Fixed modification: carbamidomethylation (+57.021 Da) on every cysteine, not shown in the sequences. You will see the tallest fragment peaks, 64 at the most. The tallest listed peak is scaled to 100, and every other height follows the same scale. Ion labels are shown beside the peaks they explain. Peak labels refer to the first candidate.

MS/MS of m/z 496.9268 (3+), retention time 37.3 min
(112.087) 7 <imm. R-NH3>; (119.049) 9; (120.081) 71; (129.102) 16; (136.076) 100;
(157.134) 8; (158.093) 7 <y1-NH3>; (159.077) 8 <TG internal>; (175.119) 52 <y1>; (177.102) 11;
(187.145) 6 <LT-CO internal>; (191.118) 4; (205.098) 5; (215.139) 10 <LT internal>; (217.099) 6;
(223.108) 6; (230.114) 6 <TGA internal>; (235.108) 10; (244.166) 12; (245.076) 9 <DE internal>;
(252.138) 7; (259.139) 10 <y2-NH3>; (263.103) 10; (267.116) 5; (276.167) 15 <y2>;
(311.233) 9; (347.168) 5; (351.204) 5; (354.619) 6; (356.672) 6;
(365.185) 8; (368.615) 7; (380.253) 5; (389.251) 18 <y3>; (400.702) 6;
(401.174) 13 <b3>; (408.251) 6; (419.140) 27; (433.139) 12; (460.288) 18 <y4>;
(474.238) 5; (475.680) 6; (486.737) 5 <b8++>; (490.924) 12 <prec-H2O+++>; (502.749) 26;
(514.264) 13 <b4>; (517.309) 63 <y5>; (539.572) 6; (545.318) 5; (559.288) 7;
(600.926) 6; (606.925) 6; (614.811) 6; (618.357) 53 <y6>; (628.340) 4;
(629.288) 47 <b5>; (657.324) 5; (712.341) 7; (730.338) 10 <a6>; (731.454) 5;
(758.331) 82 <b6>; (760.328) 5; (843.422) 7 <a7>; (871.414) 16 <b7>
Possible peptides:
1. RDEIDELTGAITR: 0.99
PTMs: none
Elemental formula: C61H105N19O24
Theoretical neutral mass: 1487.7580 Da
Error: +0.4 ppm
Intensity explained: 50%
Cleavages seen: 10 of 12
From protein: Methyl-accepting chemotaxis protein DifA (difA, Q1CXR0)
Position in protein: 84-96

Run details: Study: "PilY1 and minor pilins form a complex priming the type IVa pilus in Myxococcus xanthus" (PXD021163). In terms of species, the sample is from Myxococcus xanthus DK 1622. Sample details: strain: DK1622 derivative. Digested with trypsin. The instrument used was Q Exactive.